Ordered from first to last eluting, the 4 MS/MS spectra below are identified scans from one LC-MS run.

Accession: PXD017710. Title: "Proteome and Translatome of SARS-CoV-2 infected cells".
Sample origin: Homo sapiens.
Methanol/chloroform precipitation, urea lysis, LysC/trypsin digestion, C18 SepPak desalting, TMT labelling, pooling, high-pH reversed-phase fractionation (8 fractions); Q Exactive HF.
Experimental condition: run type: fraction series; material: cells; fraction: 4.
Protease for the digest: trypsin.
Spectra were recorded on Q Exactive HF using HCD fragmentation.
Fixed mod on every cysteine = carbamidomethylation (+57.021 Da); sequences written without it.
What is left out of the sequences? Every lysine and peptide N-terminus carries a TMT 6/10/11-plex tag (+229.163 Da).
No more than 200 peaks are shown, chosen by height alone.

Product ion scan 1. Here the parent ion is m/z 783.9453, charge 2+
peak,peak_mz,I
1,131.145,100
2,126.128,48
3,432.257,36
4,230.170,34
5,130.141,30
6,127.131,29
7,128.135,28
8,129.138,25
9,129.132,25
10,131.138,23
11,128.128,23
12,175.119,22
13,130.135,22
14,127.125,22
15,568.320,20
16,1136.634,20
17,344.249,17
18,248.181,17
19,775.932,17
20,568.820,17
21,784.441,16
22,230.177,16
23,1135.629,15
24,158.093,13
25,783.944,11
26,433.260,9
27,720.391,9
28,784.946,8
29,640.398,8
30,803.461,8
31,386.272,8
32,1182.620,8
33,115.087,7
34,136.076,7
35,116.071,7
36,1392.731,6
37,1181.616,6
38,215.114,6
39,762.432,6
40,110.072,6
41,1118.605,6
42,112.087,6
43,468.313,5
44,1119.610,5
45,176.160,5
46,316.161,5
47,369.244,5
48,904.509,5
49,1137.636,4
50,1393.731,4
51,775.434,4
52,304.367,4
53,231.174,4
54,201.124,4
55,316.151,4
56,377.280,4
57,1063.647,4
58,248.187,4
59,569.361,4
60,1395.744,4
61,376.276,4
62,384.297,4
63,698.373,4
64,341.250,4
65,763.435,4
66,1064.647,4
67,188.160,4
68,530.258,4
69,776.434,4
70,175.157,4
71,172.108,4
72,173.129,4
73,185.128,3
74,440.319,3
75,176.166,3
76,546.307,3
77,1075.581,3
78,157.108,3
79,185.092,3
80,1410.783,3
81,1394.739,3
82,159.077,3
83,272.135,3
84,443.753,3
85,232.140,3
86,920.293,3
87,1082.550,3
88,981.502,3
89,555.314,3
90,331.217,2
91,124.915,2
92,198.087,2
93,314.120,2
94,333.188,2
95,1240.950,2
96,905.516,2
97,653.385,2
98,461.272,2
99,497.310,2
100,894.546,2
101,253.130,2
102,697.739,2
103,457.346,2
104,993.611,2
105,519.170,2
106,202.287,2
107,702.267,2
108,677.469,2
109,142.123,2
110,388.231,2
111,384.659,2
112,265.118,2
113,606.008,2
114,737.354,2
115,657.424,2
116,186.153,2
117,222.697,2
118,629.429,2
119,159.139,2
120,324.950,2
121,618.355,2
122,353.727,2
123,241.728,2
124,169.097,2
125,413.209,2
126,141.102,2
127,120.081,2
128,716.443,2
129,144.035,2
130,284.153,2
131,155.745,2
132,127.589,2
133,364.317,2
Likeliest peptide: RVTAYTVDVTGR
Chance of being right: 99%
Not ruled out: none close
Calculated monoisotopic mass: 1565.8728 Da; Matched intensity: 70%; Organism: Homo sapiens
Peak assignments:
R-NH3 immonium 112.087
reporter ion 126.128
reporter ion 127.125
reporter ion 127.131
reporter ion 128.128
reporter ion 128.135
reporter ion 129.132
reporter ion 129.138
reporter ion 130.135
reporter ion 130.141
reporter ion 131.138
reporter ion 131.145
Y immonium 136.076
y1-H2O 157.108
y1-NH3 158.093
y1 175.119
y2-NH3 215.114
whole tag 230.170
whole tag iso1 231.174
y2 232.140
int. TVD 316.151
y3-NH3 316.161
y3 333.188
b1 386.272
y4 432.257
y4 iso1 433.260
a2 457.346
b6(2+) 461.272
b2-NH3 468.313
y5-NH3 530.258
b8(2+) 568.320
b8(2+) iso1 568.820
b3-NH3 569.361
a4 629.429
b4-NH3 640.398
b4 657.424
precursor-NH3(2+) 775.434
precursor(2+) 783.944
precursor(2+) iso1 784.441
precursor(2+) iso2 784.946
b5-NH3 803.461
b6-NH3 904.509
b6-NH3 iso1 905.516
y9 981.502
y10 1082.550
b8-NH3 1118.605
b8-NH3 iso1 1119.610
b8 1135.629
b8 iso1 1136.634
b8 iso2 1137.636
y11 1181.616
y11 iso1 1182.620

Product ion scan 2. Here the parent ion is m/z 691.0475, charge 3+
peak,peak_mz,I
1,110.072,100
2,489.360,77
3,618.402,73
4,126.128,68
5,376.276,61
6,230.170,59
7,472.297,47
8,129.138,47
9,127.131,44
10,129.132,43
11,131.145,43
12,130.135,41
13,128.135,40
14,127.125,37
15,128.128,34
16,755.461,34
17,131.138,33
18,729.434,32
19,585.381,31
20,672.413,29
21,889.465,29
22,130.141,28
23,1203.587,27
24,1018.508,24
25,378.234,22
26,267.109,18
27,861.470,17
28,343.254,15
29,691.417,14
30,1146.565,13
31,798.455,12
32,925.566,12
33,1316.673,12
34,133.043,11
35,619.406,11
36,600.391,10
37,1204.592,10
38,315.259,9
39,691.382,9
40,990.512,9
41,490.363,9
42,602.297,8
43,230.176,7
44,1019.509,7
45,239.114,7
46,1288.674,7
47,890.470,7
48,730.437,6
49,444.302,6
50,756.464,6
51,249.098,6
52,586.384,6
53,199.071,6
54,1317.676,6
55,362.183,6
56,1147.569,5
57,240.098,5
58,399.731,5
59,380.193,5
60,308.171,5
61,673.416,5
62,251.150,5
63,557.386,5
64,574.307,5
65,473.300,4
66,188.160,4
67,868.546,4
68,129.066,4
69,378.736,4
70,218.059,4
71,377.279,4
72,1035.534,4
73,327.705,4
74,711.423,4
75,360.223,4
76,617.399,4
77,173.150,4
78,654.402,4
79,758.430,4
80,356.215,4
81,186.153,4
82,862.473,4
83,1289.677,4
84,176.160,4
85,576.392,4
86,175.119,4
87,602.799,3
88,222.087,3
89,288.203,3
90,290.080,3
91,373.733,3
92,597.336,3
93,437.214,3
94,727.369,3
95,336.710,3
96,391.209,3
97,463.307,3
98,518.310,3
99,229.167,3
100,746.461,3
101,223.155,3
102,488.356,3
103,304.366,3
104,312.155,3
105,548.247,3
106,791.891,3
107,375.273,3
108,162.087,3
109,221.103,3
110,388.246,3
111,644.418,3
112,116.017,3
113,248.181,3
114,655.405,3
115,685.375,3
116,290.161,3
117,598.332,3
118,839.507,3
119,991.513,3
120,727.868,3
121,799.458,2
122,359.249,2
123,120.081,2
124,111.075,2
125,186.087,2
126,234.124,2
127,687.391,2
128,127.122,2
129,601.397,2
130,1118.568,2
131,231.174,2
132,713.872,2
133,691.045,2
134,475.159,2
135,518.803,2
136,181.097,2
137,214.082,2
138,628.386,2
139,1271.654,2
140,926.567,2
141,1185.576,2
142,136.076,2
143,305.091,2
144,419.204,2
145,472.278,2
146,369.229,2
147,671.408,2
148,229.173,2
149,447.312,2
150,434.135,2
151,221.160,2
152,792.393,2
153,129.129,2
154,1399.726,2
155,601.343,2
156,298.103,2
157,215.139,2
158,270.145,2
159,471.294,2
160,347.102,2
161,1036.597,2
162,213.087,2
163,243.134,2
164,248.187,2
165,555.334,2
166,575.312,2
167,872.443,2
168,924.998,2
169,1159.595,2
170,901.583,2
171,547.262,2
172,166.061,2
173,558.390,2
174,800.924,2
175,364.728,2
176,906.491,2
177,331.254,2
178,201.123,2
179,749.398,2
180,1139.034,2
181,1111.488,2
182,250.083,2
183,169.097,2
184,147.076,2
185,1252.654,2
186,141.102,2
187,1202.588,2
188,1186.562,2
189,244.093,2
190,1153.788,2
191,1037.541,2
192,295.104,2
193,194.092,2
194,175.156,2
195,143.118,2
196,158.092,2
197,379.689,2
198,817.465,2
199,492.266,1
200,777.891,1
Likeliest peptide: LELSGCEQGLHEIK
Chance of being right: 99%
Not ruled out: none close
Calculated monoisotopic mass: 2070.1185 Da; Matched intensity: 84%; Organism: Homo sapiens
Peak assignments:
H immonium 110.072
H immonium iso1 111.075
reporter ion 126.128
reporter ion 127.122
reporter ion 127.125
reporter ion 127.131
reporter ion 128.128
reporter ion 128.135
reporter ion 129.129
reporter ion 129.132
reporter ion 129.138
reporter ion 130.135
reporter ion 130.141
reporter ion 131.138
reporter ion 131.145
C(cam) immonium 133.043
int. QG-CO 158.092
int. QG 186.087
int. LS 201.123
int. EL-CO 215.139
int. GC 218.059
int. LH-CO 223.155
whole tag 230.170
whole tag iso1 231.174
int. HE-CO 239.114
int. EL 243.134
int. HE-H2O 249.098
int. LH 251.150
int. HE 267.109
int. CE 290.080
int. SGC 305.091
int. GLH 308.171
a1 315.259
b1 343.254
int. GCE 347.102
y1-NH3 359.249
int. LHE-H2O 362.183
y4-H2O(2+) 369.229
y1 376.276
y1 iso1 377.279
y4(2+) 378.234
y4(2+) iso1 378.736
int. LHE 380.193
int. SGCE 434.135
int. GLHE 437.214
a2 444.302
b2 472.297
b2 iso1 473.300
int. GCEQ 475.159
y2 489.360
y2 iso1 490.363
y7-H2O(2+) 518.310
y7-NH3(2+) 518.803
a3 557.386
a3 iso1 558.390
b3 585.381
b3 iso1 586.384
y3-H2O 600.391
y3-H2O iso1 601.397
y3 618.402
y3 iso1 619.406
a4 644.418
b4-H2O 654.402
b4-H2O iso1 655.405
b4 672.413
b4 iso1 673.416
precursor-NH3(3+) 685.375
precursor(3+) 691.045
b5-H2O 711.423
b11(2+) 727.369
b11(2+) iso1 727.868
b5 729.434
b5 iso1 730.437
y4 755.461
y4 iso1 756.464
b12(2+) 791.891
b12(2+) iso1 792.393
a6 861.470
a6 iso1 862.473
y5 868.546
b6 889.465
b6 iso1 890.470
y6 925.566
y6 iso1 926.567
a7 990.512
a7 iso1 991.513
b7 1018.508
b7 iso1 1019.509
y7-NH3 1036.597
a8 1118.568
b8 1146.565
b8 iso1 1147.569
b9-H2O 1185.576
b9-NH3 1186.562
b9 1203.587
b9 iso1 1204.592
a10 1288.674
a10 iso1 1289.677
b10 1316.673
b10 iso1 1317.676
y10 1399.726

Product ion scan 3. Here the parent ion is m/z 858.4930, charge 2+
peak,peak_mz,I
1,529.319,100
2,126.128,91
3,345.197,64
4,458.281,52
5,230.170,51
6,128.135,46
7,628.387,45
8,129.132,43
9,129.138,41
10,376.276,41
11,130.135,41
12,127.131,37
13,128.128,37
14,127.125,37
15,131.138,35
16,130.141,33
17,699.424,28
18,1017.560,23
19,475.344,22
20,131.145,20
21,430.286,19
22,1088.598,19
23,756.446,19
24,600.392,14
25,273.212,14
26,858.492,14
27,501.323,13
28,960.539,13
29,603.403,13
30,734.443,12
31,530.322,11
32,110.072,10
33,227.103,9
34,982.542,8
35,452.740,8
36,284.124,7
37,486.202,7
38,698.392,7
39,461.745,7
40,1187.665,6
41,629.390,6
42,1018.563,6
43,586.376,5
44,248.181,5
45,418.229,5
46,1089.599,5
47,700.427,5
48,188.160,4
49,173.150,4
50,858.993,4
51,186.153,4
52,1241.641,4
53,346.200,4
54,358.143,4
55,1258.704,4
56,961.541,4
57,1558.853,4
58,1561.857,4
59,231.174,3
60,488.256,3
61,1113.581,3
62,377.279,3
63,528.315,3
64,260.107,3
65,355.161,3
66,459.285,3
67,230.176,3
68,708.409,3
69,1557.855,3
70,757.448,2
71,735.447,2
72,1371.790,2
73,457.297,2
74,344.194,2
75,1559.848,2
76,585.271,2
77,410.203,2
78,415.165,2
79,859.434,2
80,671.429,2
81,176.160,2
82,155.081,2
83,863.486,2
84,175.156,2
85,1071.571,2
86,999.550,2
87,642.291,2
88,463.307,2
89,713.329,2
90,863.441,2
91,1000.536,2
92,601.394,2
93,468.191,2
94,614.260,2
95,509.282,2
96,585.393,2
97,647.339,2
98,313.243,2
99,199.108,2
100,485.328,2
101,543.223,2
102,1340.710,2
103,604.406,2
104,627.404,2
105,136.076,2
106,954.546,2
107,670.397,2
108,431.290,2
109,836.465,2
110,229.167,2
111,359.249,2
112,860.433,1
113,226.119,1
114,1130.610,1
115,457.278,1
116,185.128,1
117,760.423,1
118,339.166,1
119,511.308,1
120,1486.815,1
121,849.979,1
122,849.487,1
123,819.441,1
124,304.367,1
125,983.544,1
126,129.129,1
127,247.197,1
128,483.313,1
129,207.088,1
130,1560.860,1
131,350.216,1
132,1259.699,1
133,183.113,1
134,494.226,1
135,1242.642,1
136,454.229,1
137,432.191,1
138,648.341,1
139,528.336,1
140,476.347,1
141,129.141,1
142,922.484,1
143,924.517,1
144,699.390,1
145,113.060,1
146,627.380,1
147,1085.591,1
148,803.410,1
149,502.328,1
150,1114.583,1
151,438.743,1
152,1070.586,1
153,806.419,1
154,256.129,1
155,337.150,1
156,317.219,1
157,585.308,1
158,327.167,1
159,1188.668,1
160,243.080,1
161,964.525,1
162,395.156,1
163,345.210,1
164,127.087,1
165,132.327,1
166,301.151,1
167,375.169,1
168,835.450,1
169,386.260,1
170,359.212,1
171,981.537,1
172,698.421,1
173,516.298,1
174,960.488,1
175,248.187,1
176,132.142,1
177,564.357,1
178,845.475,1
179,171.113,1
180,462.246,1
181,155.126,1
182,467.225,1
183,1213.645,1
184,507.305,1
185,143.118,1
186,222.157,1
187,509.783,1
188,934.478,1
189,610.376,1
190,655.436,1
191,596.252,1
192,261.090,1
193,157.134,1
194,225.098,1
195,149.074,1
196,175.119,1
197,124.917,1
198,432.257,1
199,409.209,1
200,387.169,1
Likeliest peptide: DLAVAGPEMQVK
Chance of being right: 99%
Not ruled out: none close
Calculated monoisotopic mass: 1714.9693 Da; Matched intensity: 86%; Organism: Homo sapiens
Peak assignments:
reporter ion 126.128
int. GP-CO 127.087
reporter ion 127.125
reporter ion 127.131
reporter ion 128.128
reporter ion 128.135
reporter ion 129.129
reporter ion 129.132
reporter ion 129.138
reporter ion 129.141
reporter ion 130.135
reporter ion 130.141
reporter ion 131.138
reporter ion 131.145
reporter ion iso1 132.142
int. AV-CO 143.118
int. GP 155.081
int. LA-CO 157.134
int. AV 171.113
int. LA 185.128
int. PE-CO 199.108
int. AGP 226.119
int. PE 227.103
whole tag 230.170
whole tag iso1 231.174
int. EM-H2O 243.080
int. MQ 260.107
int. EM 261.090
int. GPE 284.124
b1 345.197
b1 iso1 346.200
int. AGPE 355.161
int. PEM 358.143
y1-NH3 359.249
y1 376.276
y1 iso1 377.279
int. GPEM 415.165
a2 430.286
a2 iso1 431.290
b2 458.281
b2 iso1 459.285
y2 475.344
y2 iso1 476.347
int. PEMQ 486.202
a3 501.323
a3 iso1 502.328
y7(2+) 509.282
y7(2+) iso1 509.783
b3-H2O 511.308
b3 529.319
b3 iso1 530.322
int. PEMQV 585.271
y3-H2O 585.393
y3-NH3 586.376
a4 600.392
a4 iso1 601.394
y3 603.403
y3 iso1 604.406
b4-H2O 610.376
b4 628.387
b4 iso1 629.390
a5 671.429
b5 699.424
b5 iso1 700.427
y4 734.443
y4 iso1 735.447
b6 756.446
b6 iso1 757.448
y5-H2O 845.475
precursor-H2O(2+) 849.487
precursor(2+) 858.492
precursor(2+) iso1 858.993
y5 863.486
a8 954.546
y6 960.539
y6 iso1 961.541
b8-H2O 964.525
b8 982.542
b8 iso1 983.544
y7-H2O 999.550
y7-NH3 1000.536
y7 1017.560
y7 iso1 1018.563
y8-H2O 1070.586
y8-NH3 1071.571
a9 1085.591
y8 1088.598
y8 iso1 1089.599
b9 1113.581
b9 iso1 1114.583
y9 1187.665
y9 iso1 1188.668
a10 1213.645
b10 1241.641
b10 iso1 1242.642
y10 1258.704
y10 iso1 1259.699
b11 1340.710
y11 1371.790

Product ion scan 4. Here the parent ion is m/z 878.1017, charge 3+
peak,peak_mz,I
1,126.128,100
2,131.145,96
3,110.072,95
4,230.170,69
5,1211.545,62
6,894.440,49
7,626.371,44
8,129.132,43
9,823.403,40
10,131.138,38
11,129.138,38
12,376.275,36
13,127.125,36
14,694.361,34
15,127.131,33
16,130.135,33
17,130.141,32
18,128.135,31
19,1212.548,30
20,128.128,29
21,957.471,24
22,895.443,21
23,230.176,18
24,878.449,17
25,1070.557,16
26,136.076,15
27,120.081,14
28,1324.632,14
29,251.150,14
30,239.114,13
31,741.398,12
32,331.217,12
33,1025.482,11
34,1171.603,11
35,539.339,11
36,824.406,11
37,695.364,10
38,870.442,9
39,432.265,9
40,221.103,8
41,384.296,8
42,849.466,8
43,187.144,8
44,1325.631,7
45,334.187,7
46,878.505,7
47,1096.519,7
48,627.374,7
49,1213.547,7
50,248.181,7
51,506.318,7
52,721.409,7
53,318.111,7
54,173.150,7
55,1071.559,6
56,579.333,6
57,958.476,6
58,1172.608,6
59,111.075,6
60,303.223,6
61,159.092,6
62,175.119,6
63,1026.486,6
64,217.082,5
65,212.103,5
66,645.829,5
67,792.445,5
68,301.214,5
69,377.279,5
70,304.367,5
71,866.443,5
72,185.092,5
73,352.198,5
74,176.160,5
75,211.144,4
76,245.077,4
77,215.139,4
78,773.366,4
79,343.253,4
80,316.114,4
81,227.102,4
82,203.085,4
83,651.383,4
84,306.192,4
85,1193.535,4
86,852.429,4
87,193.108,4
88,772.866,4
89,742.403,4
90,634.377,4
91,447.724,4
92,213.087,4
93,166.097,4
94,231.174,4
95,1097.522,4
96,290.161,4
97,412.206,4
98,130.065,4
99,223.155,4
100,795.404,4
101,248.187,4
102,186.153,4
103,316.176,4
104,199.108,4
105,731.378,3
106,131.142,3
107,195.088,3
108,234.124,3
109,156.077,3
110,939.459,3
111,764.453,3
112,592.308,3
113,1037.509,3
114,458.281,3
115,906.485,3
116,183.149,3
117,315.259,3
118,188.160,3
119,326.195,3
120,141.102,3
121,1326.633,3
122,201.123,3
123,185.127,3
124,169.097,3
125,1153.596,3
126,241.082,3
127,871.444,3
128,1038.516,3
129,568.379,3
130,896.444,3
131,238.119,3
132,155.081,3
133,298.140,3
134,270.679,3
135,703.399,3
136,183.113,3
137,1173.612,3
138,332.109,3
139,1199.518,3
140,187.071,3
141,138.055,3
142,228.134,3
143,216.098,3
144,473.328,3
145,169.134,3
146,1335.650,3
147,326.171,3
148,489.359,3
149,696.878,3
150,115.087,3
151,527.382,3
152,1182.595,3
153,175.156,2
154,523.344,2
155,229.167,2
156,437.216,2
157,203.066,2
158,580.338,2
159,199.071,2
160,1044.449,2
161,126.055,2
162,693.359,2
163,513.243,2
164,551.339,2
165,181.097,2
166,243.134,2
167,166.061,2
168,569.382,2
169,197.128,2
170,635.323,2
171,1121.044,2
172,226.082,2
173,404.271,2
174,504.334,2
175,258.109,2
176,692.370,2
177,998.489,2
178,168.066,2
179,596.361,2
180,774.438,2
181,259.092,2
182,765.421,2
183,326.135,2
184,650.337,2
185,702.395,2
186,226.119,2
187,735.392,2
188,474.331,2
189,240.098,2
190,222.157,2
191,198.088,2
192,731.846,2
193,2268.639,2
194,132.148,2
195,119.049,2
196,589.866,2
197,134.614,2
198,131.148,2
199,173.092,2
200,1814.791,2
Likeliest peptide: TTFDEAMADLHTLSEDSYK
Chance of being right: 99%
Not ruled out: none close
Calculated monoisotopic mass: 2631.2780 Da; Matched intensity: 79%; Organism: Homo sapiens
Peak assignments:
H immonium 110.072
H immonium iso1 111.075
F immonium 120.081
reporter ion 126.128
reporter ion 127.125
reporter ion 127.131
reporter ion 128.128
reporter ion 128.135
reporter ion 129.132
reporter ion 129.138
reporter ion 130.135
reporter ion 130.141
reporter ion 131.138
reporter ion 131.142
reporter ion 131.145
reporter ion 131.148
reporter ion iso1 132.148
Y immonium 136.076
int. LS-H2O 183.113
int. AD 187.071
int. TL-CO 187.144
int. TL-H2O 197.128
int. SE-H2O 199.071
int. LS 201.123
int. DS 203.066
int. AM 203.085
int. TL 215.139
int. SE 217.082
int. HT-H2O 221.103
int. LH-CO 223.155
whole tag 230.170
whole tag iso1 231.174
int. HT 239.114
int. DE 245.077
int. LH 251.150
a1 303.223
int. DEA 316.114
int. MAD 318.111
b1 331.217
int. SED 332.109
int. LHT-H2O 334.187
int. LHT 352.198
y1 376.275
y1 iso1 377.279
a2 404.271
b2 432.265
int. ADLH 437.216
y2 539.339
a3 551.339
b3 579.333
b3 iso1 580.338
y3 626.371
y3 iso1 627.374
y9-H2O(2+) 645.829
b4 694.361
b4 iso1 695.364
y4 741.398
y4 iso1 742.403
b12-H2O(2+) 772.866
b12-H2O(2+) iso1 773.366
y12-H2O(2+) 795.404
b5 823.403
b5 iso1 824.406
y5-H2O 852.429
a6 866.443
y5 870.442
y5 iso1 871.444
b6 894.440
b6 iso1 895.443
b6 iso2 896.444
y6-H2O 939.459
y6 957.471
y6 iso1 958.476
b7 1025.482
b7 iso1 1026.486
y7 1070.557
y7 iso1 1071.559
b8 1096.519
b8 iso1 1097.522
y8-H2O 1153.596
y8 1171.603
y8 iso1 1172.608
y8 iso2 1173.612
b9-H2O 1193.535
b9 1211.545
b9 iso1 1212.548
b9 iso2 1213.547
b10 1324.632
b10 iso1 1325.631
b10 iso2 1326.633